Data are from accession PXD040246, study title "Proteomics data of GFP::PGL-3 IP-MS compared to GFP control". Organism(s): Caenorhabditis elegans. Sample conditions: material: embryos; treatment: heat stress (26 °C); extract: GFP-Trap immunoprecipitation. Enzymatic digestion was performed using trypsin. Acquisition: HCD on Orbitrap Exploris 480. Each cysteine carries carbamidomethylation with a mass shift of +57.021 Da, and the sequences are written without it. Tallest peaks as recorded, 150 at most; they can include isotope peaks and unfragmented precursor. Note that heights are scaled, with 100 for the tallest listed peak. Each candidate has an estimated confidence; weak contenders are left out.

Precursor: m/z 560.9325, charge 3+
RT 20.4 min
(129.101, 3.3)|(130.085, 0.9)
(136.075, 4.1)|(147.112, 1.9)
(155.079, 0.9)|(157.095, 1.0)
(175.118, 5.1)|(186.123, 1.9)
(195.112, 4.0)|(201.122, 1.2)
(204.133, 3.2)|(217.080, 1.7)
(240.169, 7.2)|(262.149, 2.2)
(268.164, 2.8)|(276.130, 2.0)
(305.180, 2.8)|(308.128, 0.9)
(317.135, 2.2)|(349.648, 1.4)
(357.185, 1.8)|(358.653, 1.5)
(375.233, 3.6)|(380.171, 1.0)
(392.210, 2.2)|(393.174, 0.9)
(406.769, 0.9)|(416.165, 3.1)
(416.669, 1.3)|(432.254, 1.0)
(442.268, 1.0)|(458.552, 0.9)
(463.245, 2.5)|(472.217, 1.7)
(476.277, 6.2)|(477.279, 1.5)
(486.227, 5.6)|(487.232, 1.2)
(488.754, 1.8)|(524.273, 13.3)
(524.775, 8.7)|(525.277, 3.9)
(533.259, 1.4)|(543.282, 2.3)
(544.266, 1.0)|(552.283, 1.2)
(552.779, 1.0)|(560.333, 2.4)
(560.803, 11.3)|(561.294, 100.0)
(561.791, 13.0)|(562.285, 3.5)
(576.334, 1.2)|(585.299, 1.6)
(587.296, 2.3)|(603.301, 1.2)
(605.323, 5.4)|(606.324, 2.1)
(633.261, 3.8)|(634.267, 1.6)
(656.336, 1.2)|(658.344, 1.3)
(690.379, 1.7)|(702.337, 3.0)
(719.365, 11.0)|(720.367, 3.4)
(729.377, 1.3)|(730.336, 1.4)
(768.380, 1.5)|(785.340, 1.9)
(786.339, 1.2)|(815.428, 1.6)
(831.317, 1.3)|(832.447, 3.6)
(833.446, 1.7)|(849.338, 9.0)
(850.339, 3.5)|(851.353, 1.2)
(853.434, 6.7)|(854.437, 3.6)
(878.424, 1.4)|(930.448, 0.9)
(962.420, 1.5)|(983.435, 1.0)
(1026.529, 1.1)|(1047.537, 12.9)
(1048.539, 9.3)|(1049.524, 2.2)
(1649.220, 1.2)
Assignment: RAEEM[+15.9949]TDLNETLSR
Certainty: almost certain
Modifications: oxidation on M5 | Elemental formula: C66H113N21O28S | Calculated mass: 1679.7785 Da | Error: -1.7 ppm | Intensity explained: 25% | Backbone bonds with an ion: 10 of 13 | Protein match: Non-muscle myosin heavy chain II (nmy-2, Q22869) | Location: 1913-1926 | Species: Caenorhabditis elegans | Stretches of unproven order: R1-E3, T6-D7
Fragment matches:
| m/z | ion |
|---|---|
| 719.365 | y(6)+ |
| 849.338 | b(7)+ |
| 476.277 | y(4)+ |
| 486.227 | b(4)+ |
| 605.323 | y(5)+ |
| 175.118 | y(1)+ |
| 633.261 | b(5)+ |
| 375.233 | y(3)+ |
| 832.447 | y(7)+ |
| 850.339 | b(7)+ 13C |
| 720.367 | y(6)+ 13C |
| 416.165 | b(7)-H2O++ |
| 702.337 | y(6)-NH3+ |
| 262.149 | y(2)+ |
| 317.135 | b(5)++ |
| 606.324 | y(5)+ 13C |
| 785.340 | b(7)-CH4SO+ |
| 357.185 | b(3)+ |
| 833.446 | y(7)+ 13C |
| 815.428 | y(7)-NH3+ |
| 634.267 | b(5)+ 13C |
| 477.279 | y(4)+ 13C |
| 358.653 | b(6)-H2O++ |
| 962.420 | b(8)+ |
| 416.669 | b(7)-H2O++ 13C |
| 786.339 | b(7)-CH4SO+ 13C |
| 487.232 | b(4)+ 13C |
| 308.128 | b(5)-H2O++ |
| 930.448 | y(8)-NH3+ |